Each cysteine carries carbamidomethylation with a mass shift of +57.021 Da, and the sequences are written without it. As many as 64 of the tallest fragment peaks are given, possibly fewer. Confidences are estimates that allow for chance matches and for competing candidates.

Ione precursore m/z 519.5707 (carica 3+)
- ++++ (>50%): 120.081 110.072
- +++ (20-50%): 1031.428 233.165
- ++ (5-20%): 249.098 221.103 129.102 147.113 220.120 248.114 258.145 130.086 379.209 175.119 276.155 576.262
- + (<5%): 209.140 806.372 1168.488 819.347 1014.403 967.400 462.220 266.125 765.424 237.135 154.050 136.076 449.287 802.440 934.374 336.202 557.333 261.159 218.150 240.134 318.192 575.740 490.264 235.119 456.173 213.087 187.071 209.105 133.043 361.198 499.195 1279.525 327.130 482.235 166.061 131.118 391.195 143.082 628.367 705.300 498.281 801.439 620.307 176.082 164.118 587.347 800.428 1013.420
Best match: FLQHPDNENGEEK (99%)
PTMs: none
Molecular formula: C66H97N19O25
Calculated monoisotopic mass: 1555.6903 Da
Precursor mass error: -0.0 ppm
Explained intensity: 69%
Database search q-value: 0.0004
Protein's organism: Spodoptera frugiperda
Observed mass: 1555.690 Da
Ions assigned: {"y1 +K": 147.113, "y2 +E": 276.155, "y4 +GE": 462.220, "y5 +N": 576.262, "y6 +E": 705.300, "y7 +N": 819.347, "y8 +D": 934.374, "y9 +P": 1031.428, "y10 +H": 1168.488, "b2 +FL": 261.159, "y1-H2O": 129.102, "y1-NH3": 130.086, "y2-H2O": 258.145, "y9-H2O": 1013.420, "y9-NH3": 1014.403, "y10-H2O(2+)": 575.740, "y11-NH3": 1279.525, "a2": 233.165, "internal-GE": 187.071, "internal-PD": 213.087, "internal-HP": 235.119, "internal-QH": 266.125, "internal-PDN": 327.130, "internal-LQH": 379.209, "internal-PDNE": 456.173, "imm H": 110.072, "imm F": 120.081}

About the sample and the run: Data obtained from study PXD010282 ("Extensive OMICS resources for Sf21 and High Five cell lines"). Species in the dataset: Spodoptera frugiperda and Trichoplusia ni. Sample conditions: strain: Sf21; material: cells; extract: tryptic peptides, high pH reversed-phase prefractionated; method: MaxQuant Andromeda peak list, HCD FTMS. For digestion, trypsin was used. Processing: isotope clusters collapsed and converted to charge 1; other peaks left as measured.